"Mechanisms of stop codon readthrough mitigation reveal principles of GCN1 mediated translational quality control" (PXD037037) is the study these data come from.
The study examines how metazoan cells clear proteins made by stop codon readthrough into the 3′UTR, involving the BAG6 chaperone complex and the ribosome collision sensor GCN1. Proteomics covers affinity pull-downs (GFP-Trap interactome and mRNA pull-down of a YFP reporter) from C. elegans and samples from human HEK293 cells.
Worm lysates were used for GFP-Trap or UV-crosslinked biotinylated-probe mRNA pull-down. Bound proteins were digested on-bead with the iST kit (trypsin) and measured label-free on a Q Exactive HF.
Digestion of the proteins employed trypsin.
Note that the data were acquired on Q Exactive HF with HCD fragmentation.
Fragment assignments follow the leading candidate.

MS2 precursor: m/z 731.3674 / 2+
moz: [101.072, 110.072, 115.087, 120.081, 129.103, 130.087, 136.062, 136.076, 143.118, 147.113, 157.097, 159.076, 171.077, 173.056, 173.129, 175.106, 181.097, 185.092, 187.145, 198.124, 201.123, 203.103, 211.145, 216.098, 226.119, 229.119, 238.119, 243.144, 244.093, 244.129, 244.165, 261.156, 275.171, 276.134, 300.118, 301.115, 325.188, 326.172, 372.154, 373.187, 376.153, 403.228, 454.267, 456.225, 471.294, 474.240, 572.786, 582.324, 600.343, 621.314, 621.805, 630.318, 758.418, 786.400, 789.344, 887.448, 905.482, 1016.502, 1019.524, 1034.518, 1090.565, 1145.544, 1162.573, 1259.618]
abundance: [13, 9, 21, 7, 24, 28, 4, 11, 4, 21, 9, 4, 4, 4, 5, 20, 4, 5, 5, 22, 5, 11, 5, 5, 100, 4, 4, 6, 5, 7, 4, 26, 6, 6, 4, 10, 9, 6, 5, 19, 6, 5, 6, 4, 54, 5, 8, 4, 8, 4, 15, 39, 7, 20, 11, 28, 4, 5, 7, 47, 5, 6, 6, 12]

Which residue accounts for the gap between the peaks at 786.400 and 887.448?
The observed gap, 101.048, agrees with the residue mass of threonine (T), 101.048.

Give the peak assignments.
147.113: y1; 261.156: y2; 471.294: y4; 786.400: y7; 887.448: y8; 1034.518: y9; 1162.573: y10; 1259.618: y11; 630.318: y11^2+; 203.103: b2; 129.103: y1-H2O; 130.087: y1-NH3; 243.144: y2-H2O; 244.129: y2-NH3; 454.267: y4-NH3; 582.324: y5-H2O; 1016.502: y9-H2O; 1145.544: y10-NH3; 572.786: y10-H2O^2+; 621.314: y11-H2O^2+; 621.805: y11-NH3^2+; 185.092: b2-H2O; 175.106: a2; 159.076: int(TG); 198.124: int(PQ-CO); 211.145: int(PL); 226.119: int(PQ); 276.134: int(QF); 325.188: int(PLN); 373.187: int(PQF); 101.072: imm. Q; 120.081: imm. F

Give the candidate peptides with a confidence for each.
TTPQFTGEEPLNK (prob. 0.99)
Apparently also in the isolation window: GDQAANFGNLAQGAK, charge 2, m/z 731.36; its peaks: 173.056: b2; 275.171: y3; 301.115: b3; 372.154: b4; 403.228: y4; 758.418: y8; 905.482: y9; 1019.524: y10; 1090.565: y11